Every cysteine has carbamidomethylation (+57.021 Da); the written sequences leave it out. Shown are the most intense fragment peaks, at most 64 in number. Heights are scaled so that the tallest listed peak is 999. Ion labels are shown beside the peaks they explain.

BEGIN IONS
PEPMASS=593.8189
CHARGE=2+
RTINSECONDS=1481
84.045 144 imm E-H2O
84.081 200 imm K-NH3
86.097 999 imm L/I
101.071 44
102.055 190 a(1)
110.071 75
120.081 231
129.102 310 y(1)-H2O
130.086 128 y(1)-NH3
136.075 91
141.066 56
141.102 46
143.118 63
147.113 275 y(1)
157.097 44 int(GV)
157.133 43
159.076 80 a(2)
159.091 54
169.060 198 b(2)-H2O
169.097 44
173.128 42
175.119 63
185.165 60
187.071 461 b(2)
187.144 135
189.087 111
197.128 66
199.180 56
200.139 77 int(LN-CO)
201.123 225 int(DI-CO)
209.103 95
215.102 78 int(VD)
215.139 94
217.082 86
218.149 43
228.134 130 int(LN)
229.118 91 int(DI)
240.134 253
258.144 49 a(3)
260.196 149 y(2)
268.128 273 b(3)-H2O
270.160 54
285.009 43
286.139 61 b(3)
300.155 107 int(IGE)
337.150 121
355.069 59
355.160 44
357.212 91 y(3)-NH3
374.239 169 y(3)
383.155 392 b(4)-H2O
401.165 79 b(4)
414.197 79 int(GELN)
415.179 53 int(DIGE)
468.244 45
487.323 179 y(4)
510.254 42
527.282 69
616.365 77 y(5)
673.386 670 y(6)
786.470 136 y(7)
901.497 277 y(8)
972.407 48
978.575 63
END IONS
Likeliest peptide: EGVDIGELNLK [almost certain]
Mods: none
Molecular formula: C51H87N13O19
Precursor mass error: -0.7 ppm
Matched intensity: 73%
Cleavages seen: 9 of 10
Protein match: Coenzyme F390 synthetase II (MTH_1855, O27883)
Residues: 195-205
Protein's organism: Methanothermobacter thermautotrophicus

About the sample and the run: Recorded for this sample: organism: SEM1b microbial consortium (Ruminiclostridium thermocellum, Coprothermobacter proteolyticus, Methanothermobacter thermautotrophicus and others); material: cells from culture; medium: spruce cellulose medium; time: 18 h. Proteins were digested with trypsin. The spectra come from Q Exactive, and fragmentation was by HCD.